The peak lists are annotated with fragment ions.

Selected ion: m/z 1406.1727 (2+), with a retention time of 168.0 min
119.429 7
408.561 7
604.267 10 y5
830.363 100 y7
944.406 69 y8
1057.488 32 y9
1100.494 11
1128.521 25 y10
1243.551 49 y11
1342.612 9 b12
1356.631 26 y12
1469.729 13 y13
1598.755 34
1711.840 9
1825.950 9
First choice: VGPTMEEDELIQLIDALNPENEEGR
P(correct): 90%
Modified residues: none; Chemical formula: C118H191N31O46S; Precursor error: +1.0 ppm; Matched intensity: 81%; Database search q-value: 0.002; Observed mass: 2810.331 Da

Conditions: Digestion enzyme: trypsin.